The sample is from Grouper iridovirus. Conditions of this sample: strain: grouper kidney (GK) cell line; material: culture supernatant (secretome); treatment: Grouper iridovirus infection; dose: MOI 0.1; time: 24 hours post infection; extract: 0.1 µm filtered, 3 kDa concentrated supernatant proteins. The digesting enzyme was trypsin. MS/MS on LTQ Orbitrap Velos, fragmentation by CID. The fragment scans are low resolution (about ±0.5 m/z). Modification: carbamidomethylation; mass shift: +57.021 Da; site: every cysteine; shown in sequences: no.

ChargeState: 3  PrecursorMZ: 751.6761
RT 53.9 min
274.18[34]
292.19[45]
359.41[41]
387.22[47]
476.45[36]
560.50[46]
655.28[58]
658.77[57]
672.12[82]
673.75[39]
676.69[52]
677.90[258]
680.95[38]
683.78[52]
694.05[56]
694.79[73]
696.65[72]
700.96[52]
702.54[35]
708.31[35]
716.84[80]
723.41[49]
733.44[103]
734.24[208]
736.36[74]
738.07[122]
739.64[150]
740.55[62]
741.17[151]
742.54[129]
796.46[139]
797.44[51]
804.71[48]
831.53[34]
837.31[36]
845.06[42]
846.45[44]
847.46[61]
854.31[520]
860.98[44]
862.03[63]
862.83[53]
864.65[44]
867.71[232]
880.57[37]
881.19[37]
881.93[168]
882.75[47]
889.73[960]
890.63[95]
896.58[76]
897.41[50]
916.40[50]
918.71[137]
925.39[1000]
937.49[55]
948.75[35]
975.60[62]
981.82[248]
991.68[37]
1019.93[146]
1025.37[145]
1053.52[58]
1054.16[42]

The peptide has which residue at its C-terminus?
R, that is, arginine.

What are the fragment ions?
292.19 b3, 387.22 b4-H2O, 733.44 b13++, 796.46 y12++, 847.46 b15++, 854.31 y13++, 889.73 y14++, 925.39 y7, 975.60 b17++, 981.82 y16++, 1025.37 y17++, 1053.52 y18++

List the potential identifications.
  FGSLAADCEFTEHIDQKER (0.99)

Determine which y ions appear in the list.
y7, y12, y13, y14, y16, y17 and y18.